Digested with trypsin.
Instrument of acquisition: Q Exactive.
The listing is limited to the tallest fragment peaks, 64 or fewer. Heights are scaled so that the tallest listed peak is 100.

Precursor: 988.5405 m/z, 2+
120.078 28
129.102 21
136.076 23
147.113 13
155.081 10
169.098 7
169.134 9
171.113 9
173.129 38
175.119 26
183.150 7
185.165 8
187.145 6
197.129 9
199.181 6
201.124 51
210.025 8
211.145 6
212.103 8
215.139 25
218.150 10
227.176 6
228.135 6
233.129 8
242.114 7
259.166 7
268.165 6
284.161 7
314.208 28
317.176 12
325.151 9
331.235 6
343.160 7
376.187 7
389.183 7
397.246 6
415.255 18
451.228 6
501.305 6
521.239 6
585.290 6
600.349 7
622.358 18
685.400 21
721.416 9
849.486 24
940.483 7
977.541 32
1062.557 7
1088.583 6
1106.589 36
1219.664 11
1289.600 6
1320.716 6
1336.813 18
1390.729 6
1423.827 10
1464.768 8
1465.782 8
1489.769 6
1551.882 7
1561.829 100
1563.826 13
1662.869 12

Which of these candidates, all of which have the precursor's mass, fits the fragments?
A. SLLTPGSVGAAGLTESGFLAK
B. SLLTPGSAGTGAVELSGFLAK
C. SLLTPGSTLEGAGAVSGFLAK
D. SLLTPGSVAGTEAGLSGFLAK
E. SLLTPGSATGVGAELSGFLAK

Candidate C, SLLTPGSTLEGAGAVSGFLAK. Matched b and y ions: 11 for A, 11 for B, 15 for C, 11 for D and 11 for E.

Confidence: very strong, 99%
Identified fragments:
147.113 y(1) +K
218.150 y(2) +A
331.235 y(3) +L
622.358 y(6) +SGF
849.486 y(9) +GAV
977.541 y(11) +GA
1106.589 y(12) +E
1219.664 y(13) +L
1320.716 y(14) +T
1464.768 y(16) +GS
1561.829 y(17) +P
1662.869 y(18) +T
201.124 b(2) +SL
314.208 b(3) +L
415.255 b(4) +T
129.102 y(1)-H2O
1088.583 y(12)-H2O
1390.729 y(15)-NH3
397.246 b(4)-H2O
173.129 a(2)
155.081 internal PG
171.113 internal AV
187.145 internal LT-CO
197.129 internal LT-H2O
199.181 internal LL-CO
215.139 internal LT
227.176 internal LL
228.135 internal GAV
242.114 internal PGS
343.160 internal TPGS
585.290 internal PGSTLE
1465.782 y(16) iso1